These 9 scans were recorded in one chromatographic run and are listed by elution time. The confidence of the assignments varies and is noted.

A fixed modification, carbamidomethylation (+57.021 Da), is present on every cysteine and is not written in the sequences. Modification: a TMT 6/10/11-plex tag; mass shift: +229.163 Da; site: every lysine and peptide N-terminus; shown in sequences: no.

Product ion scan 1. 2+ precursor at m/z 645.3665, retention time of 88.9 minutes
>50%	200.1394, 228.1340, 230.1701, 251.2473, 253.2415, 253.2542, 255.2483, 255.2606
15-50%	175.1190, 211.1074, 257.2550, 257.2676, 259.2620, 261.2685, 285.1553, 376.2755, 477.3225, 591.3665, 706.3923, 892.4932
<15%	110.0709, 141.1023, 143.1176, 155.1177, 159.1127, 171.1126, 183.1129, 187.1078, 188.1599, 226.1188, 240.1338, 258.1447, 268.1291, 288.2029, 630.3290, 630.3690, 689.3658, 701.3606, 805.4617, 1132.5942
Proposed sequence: TGLEVSEVAR
Confidence: 60%
Other contenders: -
Precursor neutral mass: 1288.718 Da
Ion assignments: 175.1190 y1; 230.1701 cleaved tag; 630.3690 b4

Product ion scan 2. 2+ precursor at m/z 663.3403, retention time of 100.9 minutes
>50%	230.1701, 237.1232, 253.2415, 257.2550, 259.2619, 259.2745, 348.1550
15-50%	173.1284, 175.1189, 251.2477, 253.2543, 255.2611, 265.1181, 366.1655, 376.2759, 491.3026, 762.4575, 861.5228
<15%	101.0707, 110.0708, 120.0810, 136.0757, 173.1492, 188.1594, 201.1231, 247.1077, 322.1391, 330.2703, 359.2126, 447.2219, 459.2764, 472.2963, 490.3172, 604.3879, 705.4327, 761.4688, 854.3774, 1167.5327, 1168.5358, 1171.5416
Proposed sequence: EIACSFVDR
Confidence: 30%
Other contenders: -
Precursor neutral mass: 1324.666 Da
Ion assignments: 120.0810 imm(F); 175.1189 y1; 230.1701 cleaved tag; 359.2126 b1; 472.2963 b2; 854.3774 y7

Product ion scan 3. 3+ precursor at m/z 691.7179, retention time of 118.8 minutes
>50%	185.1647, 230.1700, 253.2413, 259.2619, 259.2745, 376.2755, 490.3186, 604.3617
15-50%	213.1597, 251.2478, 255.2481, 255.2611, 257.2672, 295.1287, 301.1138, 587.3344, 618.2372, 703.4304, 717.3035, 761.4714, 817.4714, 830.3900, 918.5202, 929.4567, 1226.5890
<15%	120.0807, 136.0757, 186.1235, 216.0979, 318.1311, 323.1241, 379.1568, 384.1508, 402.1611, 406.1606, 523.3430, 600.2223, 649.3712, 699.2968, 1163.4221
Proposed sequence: none found
Precursor neutral mass: 2072.132 Da

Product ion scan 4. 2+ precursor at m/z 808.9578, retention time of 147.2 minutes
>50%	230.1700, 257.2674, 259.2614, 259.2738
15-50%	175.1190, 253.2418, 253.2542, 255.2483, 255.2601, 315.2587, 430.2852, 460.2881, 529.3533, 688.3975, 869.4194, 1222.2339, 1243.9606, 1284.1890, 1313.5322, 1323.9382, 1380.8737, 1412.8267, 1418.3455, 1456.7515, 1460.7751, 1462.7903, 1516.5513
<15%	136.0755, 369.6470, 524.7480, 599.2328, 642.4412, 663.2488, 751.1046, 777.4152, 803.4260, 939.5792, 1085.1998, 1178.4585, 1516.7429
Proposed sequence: ISVIGDDLDTIAR
Confidence: 90%
Other contenders: -
Monoisotopic mass: 1615.8984 Da | Precursor mass error: +1.6 ppm | Source protein: FAD synthase (MGAL_10B039748, A0A8B6G4I8) | Location: 69-81 | Precursor neutral mass: 1615.901 Da
Ion assignments: 175.1190 y1; 230.1700 cleaved tag; 315.2587 a1; 430.2852 b2; 460.2881 y4; 529.3533 b3; 642.4412 b4; 688.3975 y6; 803.4260 y7

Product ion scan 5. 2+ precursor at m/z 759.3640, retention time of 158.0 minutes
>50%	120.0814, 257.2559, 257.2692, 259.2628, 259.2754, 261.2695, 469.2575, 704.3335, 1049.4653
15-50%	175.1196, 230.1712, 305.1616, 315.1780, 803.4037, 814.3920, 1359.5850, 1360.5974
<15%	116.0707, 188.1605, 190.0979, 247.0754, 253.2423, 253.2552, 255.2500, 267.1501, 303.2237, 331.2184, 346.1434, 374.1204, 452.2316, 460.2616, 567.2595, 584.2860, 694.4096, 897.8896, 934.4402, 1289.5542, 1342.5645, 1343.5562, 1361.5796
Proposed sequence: DCTNITDFFR
Confidence: 60%
Other contenders: -
Precursor neutral mass: 1516.713 Da
Ion assignments: 120.0814 imm(F); 175.1196 y1; 230.1712 cleaved tag; 305.1616 y2-NH3; 452.2316 y3-NH3; 469.2575 y3; 567.2595 y4-NH3; 584.2860 y4

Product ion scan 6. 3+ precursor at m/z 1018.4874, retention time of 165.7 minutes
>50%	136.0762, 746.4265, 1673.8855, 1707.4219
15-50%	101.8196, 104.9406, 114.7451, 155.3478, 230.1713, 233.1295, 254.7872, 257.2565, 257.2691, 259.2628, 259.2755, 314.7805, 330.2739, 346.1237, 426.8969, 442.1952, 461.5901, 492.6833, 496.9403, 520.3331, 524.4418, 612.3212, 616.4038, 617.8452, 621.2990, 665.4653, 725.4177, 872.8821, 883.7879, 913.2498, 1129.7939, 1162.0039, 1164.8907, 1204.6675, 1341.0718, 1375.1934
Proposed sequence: unidentified
Precursor neutral mass: 3052.440 Da

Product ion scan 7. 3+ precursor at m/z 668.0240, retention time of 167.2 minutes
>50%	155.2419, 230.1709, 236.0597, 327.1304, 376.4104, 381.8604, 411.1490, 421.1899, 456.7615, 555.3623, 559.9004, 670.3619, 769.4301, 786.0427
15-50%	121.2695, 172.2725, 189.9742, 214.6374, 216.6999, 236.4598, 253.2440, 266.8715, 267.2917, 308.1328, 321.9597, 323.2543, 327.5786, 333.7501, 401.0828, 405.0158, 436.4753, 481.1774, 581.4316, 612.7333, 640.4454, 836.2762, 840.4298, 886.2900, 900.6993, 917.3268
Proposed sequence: LPDDVLFCEEPLVAR
Confidence: 50%
Other contenders: -
Precursor neutral mass: 2001.050 Da
Ion assignments: 230.1709 cleaved tag; 555.3623 y5; 670.3619 b4; 769.4301 b5

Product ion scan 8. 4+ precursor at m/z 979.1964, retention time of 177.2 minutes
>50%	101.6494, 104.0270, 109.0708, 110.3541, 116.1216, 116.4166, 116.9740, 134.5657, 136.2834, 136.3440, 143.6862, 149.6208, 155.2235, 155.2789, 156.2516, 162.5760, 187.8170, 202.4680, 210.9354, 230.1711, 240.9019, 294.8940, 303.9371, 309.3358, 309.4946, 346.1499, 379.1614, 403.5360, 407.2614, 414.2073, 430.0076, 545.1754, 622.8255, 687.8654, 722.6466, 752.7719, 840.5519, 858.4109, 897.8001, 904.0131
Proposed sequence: unknown
Precursor neutral mass: 3912.756 Da

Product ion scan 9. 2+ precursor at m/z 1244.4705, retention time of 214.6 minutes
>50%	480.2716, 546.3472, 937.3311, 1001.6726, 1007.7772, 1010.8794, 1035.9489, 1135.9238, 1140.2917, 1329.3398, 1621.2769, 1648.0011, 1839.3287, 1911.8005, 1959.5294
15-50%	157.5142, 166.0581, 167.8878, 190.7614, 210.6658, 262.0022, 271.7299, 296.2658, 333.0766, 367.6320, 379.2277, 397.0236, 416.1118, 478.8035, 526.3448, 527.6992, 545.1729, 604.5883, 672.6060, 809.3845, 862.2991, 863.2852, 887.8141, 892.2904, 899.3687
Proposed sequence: not identified
Precursor neutral mass: 2486.926 Da

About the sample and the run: The analysed material came from Mytilus galloprovincialis. Sample details: material: oocytes; multiplexed conditions: seawater control, DMSO 1.5 M, ethylene glycol 1.5 M, each cryoprotectant with flash freezing or monitored slow freezing; fraction: 3. Protein digestion was performed with trypsin. Instrument: LTQ Orbitrap Elite.